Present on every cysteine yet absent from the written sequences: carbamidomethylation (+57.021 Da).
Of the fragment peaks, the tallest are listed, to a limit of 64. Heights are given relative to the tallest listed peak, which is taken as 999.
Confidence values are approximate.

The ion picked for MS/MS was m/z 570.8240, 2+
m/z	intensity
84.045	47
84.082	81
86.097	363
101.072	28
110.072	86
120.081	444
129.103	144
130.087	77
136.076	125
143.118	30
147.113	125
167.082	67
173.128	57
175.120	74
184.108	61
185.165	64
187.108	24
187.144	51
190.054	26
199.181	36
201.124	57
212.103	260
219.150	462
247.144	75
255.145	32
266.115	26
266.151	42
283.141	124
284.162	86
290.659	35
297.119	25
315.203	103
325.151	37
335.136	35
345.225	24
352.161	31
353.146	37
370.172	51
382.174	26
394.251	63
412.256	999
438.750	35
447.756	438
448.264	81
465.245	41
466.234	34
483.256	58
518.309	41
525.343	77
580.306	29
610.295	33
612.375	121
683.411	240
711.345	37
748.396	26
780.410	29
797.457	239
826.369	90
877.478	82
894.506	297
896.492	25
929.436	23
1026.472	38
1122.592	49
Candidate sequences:
- FVPNASLPPAK 0.99
Calculated monoisotopic mass: 1139.6339 Da; Intensity explained: 74%; Species: Sordaria macrospora; Measured neutral mass: 1139.633 Da; Order taken from the database: F1-V2, P9-A10
Peak annotations: Imm-K-NH3 at 84.082, Imm-L/I at 86.097, Imm-F at 120.081, y1-H2O at 129.103, y1-NH3 at 130.087, y1 at 147.113, PN-CO internal at 184.108, y2-NH3 at 201.124, PN internal at 212.103, a2 at 219.150, b2 at 247.144, PPA internal at 266.151, PNA internal at 283.141, y3 at 315.203, PNAS internal at 370.172, y4 at 412.256, y9-H2O²⁺ at 438.750, y9²⁺ at 447.756, PNASL internal at 483.256, y5 at 525.343, y6 at 612.375, y7 at 683.411, y8 at 797.457, y9-NH3 at 877.478, y9 at 894.506

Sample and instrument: Species: Sordaria macrospora. The proteins underwent trypsin digestion. Data were collected on Q Exactive HF. Fragment peaks have been charge-reduced to 1+ wherever their charge could be determined.